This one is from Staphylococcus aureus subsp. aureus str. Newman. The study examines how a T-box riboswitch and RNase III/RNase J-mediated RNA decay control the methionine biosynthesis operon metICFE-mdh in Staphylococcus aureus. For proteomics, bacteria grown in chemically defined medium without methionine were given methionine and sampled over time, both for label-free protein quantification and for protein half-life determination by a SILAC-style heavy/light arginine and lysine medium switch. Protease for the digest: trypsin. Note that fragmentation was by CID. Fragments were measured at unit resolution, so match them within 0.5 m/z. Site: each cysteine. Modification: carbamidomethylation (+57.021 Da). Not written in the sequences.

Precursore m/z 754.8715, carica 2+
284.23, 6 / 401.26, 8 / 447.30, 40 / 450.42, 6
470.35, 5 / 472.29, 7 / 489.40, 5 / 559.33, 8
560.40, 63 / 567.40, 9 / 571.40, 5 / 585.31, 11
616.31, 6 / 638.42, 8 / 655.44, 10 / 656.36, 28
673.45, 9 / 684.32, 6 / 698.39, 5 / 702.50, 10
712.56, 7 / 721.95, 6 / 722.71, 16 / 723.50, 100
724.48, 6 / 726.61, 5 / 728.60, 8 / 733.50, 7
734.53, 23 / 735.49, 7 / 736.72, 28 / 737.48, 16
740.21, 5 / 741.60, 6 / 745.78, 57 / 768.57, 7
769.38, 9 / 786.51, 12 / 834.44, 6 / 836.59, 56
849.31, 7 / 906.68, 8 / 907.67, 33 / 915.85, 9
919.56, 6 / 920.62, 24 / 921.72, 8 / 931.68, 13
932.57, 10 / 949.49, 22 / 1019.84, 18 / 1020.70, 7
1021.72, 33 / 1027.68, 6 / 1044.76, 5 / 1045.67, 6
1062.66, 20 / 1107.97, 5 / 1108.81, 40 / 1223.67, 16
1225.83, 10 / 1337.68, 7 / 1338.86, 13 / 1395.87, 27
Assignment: IGDDSNALYLYEK[Label:13C(6)15N(2)]
P(correct): 99%
Elemental formula: C61[13C]6H101N13[15N]2O24 | Matched intensity: 68% | Backbone bonds with an ion: 11 of 12 | Source protein: Bacterial non-heme ferritin (ftnA, Q99SZ3) | Protein's organism: Staphylococcus aureus | Residues whose order the peaks leave open: E12-K13
Ions assigned: y2 +EK[Label:13C(6)15N(2)] = 284.23, y3 +Y = 447.30, y4 +L = 560.40, y5 +Y = 723.50, y6 +L = 836.59, y7 +A = 907.67, y8 +N = 1021.72, y9 +S = 1108.81, y10 +D = 1223.67, y11 +D = 1338.86, y12 +G = 1395.87, y12^2 = 698.39, b4 = 401.26, b7 +SNA = 673.45, b8 +L = 786.51, b9 +Y = 949.49, b10 +L = 1062.66, b11 +Y = 1225.83, b5-H2O = 470.35, b6-NH3 = 585.31, b7-H2O = 655.44, b7-NH3 = 656.36, b8-H2O = 768.57, b8-NH3 = 769.38, b9-H2O = 931.68, b10-H2O = 1044.76, b10-NH3 = 1045.67, b12-NH3 = 1337.68, prec-H2O^2 = 745.78, y5 iso1 = 724.48